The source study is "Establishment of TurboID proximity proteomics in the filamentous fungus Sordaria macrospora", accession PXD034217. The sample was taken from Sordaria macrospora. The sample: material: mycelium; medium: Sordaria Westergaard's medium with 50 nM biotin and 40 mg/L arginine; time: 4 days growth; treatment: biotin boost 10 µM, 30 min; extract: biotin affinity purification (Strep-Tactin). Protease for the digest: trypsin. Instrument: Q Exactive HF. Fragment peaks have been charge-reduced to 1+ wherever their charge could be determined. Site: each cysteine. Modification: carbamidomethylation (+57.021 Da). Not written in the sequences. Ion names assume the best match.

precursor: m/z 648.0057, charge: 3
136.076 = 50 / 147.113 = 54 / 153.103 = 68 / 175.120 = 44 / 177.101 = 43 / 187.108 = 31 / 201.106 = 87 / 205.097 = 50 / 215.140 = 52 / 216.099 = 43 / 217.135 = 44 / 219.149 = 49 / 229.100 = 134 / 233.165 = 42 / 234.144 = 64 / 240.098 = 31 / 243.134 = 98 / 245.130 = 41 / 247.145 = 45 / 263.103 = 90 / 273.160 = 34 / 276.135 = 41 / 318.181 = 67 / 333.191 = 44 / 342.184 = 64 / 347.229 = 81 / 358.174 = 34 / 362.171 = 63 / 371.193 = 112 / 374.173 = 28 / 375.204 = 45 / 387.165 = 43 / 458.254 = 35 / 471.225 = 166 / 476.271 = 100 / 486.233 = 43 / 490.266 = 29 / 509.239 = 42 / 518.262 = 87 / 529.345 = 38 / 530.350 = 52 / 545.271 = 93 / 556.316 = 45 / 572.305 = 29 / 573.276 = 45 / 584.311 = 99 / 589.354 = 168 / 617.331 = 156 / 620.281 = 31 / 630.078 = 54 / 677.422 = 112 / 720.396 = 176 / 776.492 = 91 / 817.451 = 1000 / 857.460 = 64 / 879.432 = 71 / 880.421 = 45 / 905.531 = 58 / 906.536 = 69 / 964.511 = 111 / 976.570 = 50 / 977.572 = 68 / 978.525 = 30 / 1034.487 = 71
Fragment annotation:
mz,ion
147.113,y1
234.144,y2
347.229,y3
476.271,y4
589.354,y5
720.396,y6
817.451,y7
964.511,y8
243.134,b2
371.193,b3
518.262,b4
617.331,b5
879.432,b7
215.140,a2
490.266,a4
201.106,internal PM-CO
217.135,internal FP-CO
219.149,internal FV-CO
229.100,internal PM
245.130,internal FP
247.145,internal FV
263.103,internal FD
276.135,internal QF
342.184,internal PMI
362.171,internal VFD
374.173,internal MIE
375.204,internal QFV
471.225,internal PMIE
509.239,internal FVFD
584.311,internal PMIEL
Putative IDs:
1) LEQFVFDVFPMIELSK (prob. 0.99)
Modifications: none
Monoisotopic mass: 1940.9958 Da
Mass error: -0.3 ppm
Share of listed intensity explained: 66%
Protein: UDP-N-acetylglucosamine diphosphorylase (SMACR_12608, A0A8S9A7S6)
Protein's organism: Sordaria macrospora
Observed mass: 1940.995 Da
Residues the ladder does not order: L1-E2, F6-D7